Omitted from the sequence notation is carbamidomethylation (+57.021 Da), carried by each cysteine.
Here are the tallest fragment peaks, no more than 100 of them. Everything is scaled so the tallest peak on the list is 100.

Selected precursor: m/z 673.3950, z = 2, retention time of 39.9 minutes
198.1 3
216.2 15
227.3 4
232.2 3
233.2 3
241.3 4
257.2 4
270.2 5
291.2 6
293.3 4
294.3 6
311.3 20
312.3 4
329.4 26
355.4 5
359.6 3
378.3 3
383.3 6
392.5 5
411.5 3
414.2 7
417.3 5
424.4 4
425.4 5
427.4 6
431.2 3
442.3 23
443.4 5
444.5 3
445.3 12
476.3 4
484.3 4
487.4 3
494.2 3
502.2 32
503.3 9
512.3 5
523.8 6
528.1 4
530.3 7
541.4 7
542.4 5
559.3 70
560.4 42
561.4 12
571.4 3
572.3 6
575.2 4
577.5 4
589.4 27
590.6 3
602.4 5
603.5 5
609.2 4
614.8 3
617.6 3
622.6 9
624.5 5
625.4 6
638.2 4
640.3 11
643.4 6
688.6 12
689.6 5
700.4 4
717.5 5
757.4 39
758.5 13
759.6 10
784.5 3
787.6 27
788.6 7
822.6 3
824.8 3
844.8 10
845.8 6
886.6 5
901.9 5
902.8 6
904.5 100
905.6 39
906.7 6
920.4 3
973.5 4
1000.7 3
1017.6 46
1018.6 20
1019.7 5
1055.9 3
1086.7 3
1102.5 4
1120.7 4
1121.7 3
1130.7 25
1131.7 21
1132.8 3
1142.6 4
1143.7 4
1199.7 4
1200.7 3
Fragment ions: 291.2 y3; 445.3 y5; 502.2 y6; 559.3 y7; 757.4 y9; 904.5 y10; 1017.6 y11; 1130.7 y12; 216.2 b2; 329.4 b3; 442.3 b4; 589.4 b5; 688.6 b6; 787.6 b7; 1142.6 b12; 1199.7 b13; 484.3 y6-H2O; 541.4 y7-H2O; 640.3 y8-H2O; 886.6 y10-H2O; 198.1 b2-H2O; 311.3 b3-H2O; 424.4 b4-H2O; 571.4 b5-H2O; 572.3 b5-NH3; 443.4 b4 M+1; 503.3 y6 M+1; 689.6 b6 M+1; 758.5 y9 M+1; 788.6 b7 M+1; 905.6 y10 M+1; 1018.6 y11 M+1; 1131.7 y12 M+1; 1200.7 b13 M+1
Best match: SKIIFVVGGPGSGK (confident, 99%)
Formula: C62H104N16O17 | Calculated monoisotopic mass: 1344.7765 Da | Precursor mass error: -0.8 ppm | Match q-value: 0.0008 | Observed mass: 1344.775 Da | Residues the ladder does not order: S1-K2, P10-G11

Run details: Sampled organism(s): Sus scrofa domesticus. Conditions of this sample: strain: Pietrain; material: epididymal spermatozoa; health: mature fertile; fraction: gel band 18; extract: SDS extraction, SDS-PAGE in-gel tryptic digest. Proteolytic enzyme: trypsin. Fragmentation by CID; spectra measured on LTQ Orbitrap Velos. Fragment masses are of low resolution, good to about 0.5 m/z.